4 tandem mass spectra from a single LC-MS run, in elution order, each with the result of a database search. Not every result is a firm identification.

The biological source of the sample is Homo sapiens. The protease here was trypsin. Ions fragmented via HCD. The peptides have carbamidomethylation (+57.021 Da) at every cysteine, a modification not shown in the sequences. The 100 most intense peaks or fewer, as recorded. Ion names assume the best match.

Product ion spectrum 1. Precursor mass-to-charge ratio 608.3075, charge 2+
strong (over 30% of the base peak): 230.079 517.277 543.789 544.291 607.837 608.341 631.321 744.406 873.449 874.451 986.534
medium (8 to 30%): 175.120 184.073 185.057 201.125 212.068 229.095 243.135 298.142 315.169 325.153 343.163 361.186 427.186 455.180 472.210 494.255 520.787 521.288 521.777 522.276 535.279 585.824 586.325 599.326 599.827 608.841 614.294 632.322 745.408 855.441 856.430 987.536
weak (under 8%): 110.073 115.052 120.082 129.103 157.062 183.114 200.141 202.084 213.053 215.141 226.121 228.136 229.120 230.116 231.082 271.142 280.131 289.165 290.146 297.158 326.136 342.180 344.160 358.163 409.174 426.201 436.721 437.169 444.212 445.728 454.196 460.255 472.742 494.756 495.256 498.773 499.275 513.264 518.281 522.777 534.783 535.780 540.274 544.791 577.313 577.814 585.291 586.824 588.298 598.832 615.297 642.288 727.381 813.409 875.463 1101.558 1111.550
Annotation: 175.12 (y1 +R); 290.15 (y2 +D); 361.19 (y3 +A); 460.26 (y4 +V); 517.28 (y5 +G); 631.32 (y6 +N); 744.41 (y7 +I); 873.45 (y8 +E); 986.53 (y9 +L); 1101.56 (y10 +N(deam)); 230.08 (b2 +NN(deam)); 343.16 (b3 +L); 472.21 (b4 +E); 585.29 (b5 +I); 344.16 (y3-NH3); 614.29 (y6-NH3); 727.38 (y7-NH3); 855.44 (y8-H2O); 856.43 (y8-NH3); 212.07 (b2-H2O); 213.05 (b2-NH3); 325.15 (b3-H2O); 326.14 (b3-NH3); 454.20 (b4-H2O); 455.18 (b4-NH3); 202.08 (a2); 315.17 (a3); 444.21 (a4); 200.14 (internal-IN-CO); 201.13 (internal-N(deam)L-CO); 215.14 (internal-LE-CO); 228.14 (internal-IN); 229.12 (internal-N(deam)L); 243.14 (internal-LE); 271.14 (internal-NGV); 342.18 (internal-NGVA); 358.16 (internal-N(deam)LE); 231.08 (b2 isotope); 518.28 (y5 isotope); 615.30 (y6-NH3 isotope); 632.32 (y6 isotope); 745.41 (y7 isotope); 874.45 (y8 isotope); 987.54 (y9 isotope)
First choice: NN(deam)LEINGVADR [85%]; else N(deam)NLEINGVADR [15%]
Same sequence; the site is what is uncertain.

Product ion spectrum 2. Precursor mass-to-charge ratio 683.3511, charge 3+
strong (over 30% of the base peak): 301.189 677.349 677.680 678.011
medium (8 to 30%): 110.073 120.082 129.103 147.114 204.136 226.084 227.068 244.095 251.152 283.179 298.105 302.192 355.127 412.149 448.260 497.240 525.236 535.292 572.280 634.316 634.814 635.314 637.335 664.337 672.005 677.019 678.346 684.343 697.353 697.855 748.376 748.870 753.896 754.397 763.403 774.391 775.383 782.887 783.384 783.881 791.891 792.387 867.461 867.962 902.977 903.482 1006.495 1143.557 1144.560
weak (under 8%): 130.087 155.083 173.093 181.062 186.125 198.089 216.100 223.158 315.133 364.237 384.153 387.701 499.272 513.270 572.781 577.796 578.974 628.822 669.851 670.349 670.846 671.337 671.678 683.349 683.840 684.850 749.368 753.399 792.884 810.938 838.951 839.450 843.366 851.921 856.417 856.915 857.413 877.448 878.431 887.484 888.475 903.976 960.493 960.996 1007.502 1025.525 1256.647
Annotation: 147.11 (y1 +K); 204.14 (y2 +G); 301.19 (y3 +P); 448.26 (y4 +F); 535.29 (y5 +S); 664.34 (y6 +E); 763.40 (y7 +V); 878.43 (y8 +N(deam)); 1006.50 (y9 +Q); 1143.56 (y10 +H); 572.28 (y10^2); 1256.65 (y11 +I); 628.82 (y11^2); 697.35 (y12^2 +H); 753.90 (y13^2 +L); 838.95 (y15^2 +GI); 867.46 (y16^2 +G); 902.98 (y17^2 +A); 960.49 (y18^2 +D); 244.10 (b2 +QD); 315.13 (b3 +A); 129.10 (y1-H2O); 130.09 (y1-NH3); 186.13 (y2-H2O); 283.18 (y3-H2O); 226.08 (b2-H2O); 227.07 (b2-NH3); 298.11 (b3-NH3); 355.13 (b4-NH3); 412.15 (b5-NH3); 525.24 (b6-NH3); 637.34 (b7-H2O); 774.39 (b8-H2O); 775.38 (b8-NH3); 387.70 (b8-H2O^2); 887.48 (b9-H2O); 1025.53 (b10-NH3); 513.27 (b10-NH3^2); 634.32 (b12-H2O^2); 634.81 (b12-NH3^2); 748.38 (b14-H2O^2); 748.87 (b14-NH3^2); 791.89 (b15-H2O^2); 792.39 (b15-NH3^2); 216.10 (a2); 677.35 (p-H2O^3); 677.68 (p-NH3^3); 683.35 (p^3); 155.08 (internal-PG); 223.16 (internal-LH-CO); 251.15 (internal-LH); 364.24 (internal-ILH); 110.07 (Imm-H); 120.08 (Imm-F); 302.19 (y3 isotope); 572.78 (y10^2 isotope); 635.31 (b12-NH3^2 isotope); 678.01 (p-NH3^3 isotope); 678.35 (p-NH3^3 2nd isotope); 697.86 (y12^2 isotope); 749.37 (b14-NH3^2 isotope); 754.40 (y13^2 isotope); 792.88 (b15-NH3^2 isotope); 839.45 (y15^2 isotope); 867.96 (y16^2 isotope); 903.48 (y17^2 isotope); 903.98 (y17^2 2nd isotope); 961.00 (y18^2 isotope); 1007.50 (y9 isotope); 1144.56 (y10 isotope)
First choice: QDAGGILHIHQN(deam)VESFPGK [50%]; else QDAGGILHIHQ(deam)NVESFPGK [50%]
Same sequence; the site is what is uncertain.

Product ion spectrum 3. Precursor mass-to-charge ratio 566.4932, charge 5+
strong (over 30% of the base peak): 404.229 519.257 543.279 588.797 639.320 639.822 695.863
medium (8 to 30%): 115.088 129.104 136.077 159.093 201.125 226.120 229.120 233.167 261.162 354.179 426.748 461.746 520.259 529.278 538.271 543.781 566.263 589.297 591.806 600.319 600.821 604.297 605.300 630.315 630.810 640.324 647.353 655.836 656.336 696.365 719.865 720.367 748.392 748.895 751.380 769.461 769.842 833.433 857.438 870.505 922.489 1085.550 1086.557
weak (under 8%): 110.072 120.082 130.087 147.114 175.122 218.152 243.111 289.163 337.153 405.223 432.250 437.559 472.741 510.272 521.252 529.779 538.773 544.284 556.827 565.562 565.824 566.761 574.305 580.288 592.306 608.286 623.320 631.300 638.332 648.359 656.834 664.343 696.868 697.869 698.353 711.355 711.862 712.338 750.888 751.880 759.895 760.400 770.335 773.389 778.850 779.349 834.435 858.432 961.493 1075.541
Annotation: 175.12 (y1 +R); 404.23 (y4 +GAT); 519.26 (y5 +N(deam)); 647.35 (y6 +K); 833.43 (y7 +W); 961.49 (y8 +Q); 1075.54 (y9 +N); 538.27 (y9^2); 588.80 (y10^2 +T); 639.32 (y11^2 +T); 695.86 (y12^2 +I); 759.90 (y13^2 +Q); 229.12 (b2 +VE); 623.32 (b5 +KEH); 922.49 (b7 +WL); 461.75 (b7^2); 1085.55 (b8 +Y); 543.28 (b8^2); 591.81 (b9^2 +P); 655.84 (b10^2 +Q); 437.56 (b10^3); 719.87 (b11^2 +Q); 472.74 (y8-NH3^2); 580.29 (y10-NH3^2); 630.81 (y11-NH3^2); 750.89 (y13-H2O^2); 751.38 (y13-NH3^2); 711.36 (b11-NH3^2); 201.13 (a2); 226.12 (internal-PQ); 243.11 (internal-NQ); 354.18 (internal-PQQ); 110.07 (Imm-H); 136.08 (Imm-Y); 159.09 (Imm-W); 520.26 (y5 isotope); 538.77 (y9^2 isotope); 543.78 (b8^2 isotope); 544.28 (b8^2 2nd isotope); 589.30 (y10^2 isotope); 592.31 (b9^2 isotope); 639.82 (y11^2 isotope); 640.32 (y11^2 2nd isotope); 648.36 (y6 isotope); 656.34 (b10^2 isotope); 656.83 (b10^2 2nd isotope); 696.37 (y12^2 isotope); 696.87 (y12^2 2nd isotope); 711.86 (b11-NH3^2 isotope); 720.37 (b11^2 isotope); 751.88 (y13-NH3^2 isotope); 760.40 (y13^2 isotope); 834.44 (y7 isotope); 1086.56 (b8 isotope)
First choice: VEKEHWLYPQQITTNQWKN(deam)GATR [99%]

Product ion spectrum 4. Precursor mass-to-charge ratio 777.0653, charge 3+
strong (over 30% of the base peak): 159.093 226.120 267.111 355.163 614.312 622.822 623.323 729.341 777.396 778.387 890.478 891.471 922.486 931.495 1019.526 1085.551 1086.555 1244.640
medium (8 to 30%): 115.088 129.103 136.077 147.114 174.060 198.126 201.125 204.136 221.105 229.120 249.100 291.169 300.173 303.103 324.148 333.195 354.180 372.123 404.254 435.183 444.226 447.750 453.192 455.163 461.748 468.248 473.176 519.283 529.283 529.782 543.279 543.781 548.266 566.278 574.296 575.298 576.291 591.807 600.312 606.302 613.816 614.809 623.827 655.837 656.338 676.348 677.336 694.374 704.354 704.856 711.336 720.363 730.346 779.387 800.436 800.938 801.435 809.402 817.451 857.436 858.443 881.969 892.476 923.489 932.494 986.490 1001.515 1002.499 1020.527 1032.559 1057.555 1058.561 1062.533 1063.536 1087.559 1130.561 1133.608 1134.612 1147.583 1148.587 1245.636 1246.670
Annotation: 147.11 (y1 +K); 333.20 (y2 +W); 677.34 (y5 +TN(deam)Q); 891.47 (y7 +IT); 1019.53 (y8 +Q); 1147.58 (y9 +Q); 574.30 (y9^2); 1244.64 (y10 +P); 622.82 (y10^2); 704.35 (y11^2 +Y); 229.12 (b2 +VE); 809.40 (b6); 922.49 (b7 +L); 461.75 (b7^2); 1085.55 (b8 +Y); 543.28 (b8^2); 591.81 (b9^2 +P); 655.84 (b10^2 +Q); 129.10 (y1-H2O); 444.23 (y3-NH3); 1001.52 (y8-H2O); 1002.50 (y8-NH3); 1130.56 (y9-NH3); 613.82 (y10-H2O^2); 614.31 (y10-NH3^2); 468.25 (b4-H2O); 201.13 (a2); 1057.56 (a8); 198.13 (internal-PQ-CO); 226.12 (internal-PQ); 249.10 (internal-EH-H2O); 267.11 (internal-EH); 300.17 (internal-WL); 324.15 (internal-HW); 354.18 (internal-PQQ); 435.18 (internal-EHW-H2O); 453.19 (internal-EHW); 566.28 (internal-EHWL); 136.08 (Imm-Y); 159.09 (Imm-W); 543.78 (b8^2 isotope); 614.81 (y10-NH3^2 isotope); 623.32 (y10^2 isotope); 623.83 (y10^2 2nd isotope); 656.34 (b10^2 isotope); 704.86 (y11^2 isotope); 892.48 (y7 isotope); 923.49 (b7 isotope); 1020.53 (y8 isotope); 1058.56 (a8 isotope); 1086.56 (b8 isotope); 1087.56 (b8 2nd isotope); 1148.59 (y9 isotope); 1245.64 (y10 isotope)
First choice: VEKEHWLYPQQITTN(deam)QWK [65%]; else VEKEHWLYPQQ(deam)ITTNQWK [30%]
Same sequence; the site is what is uncertain.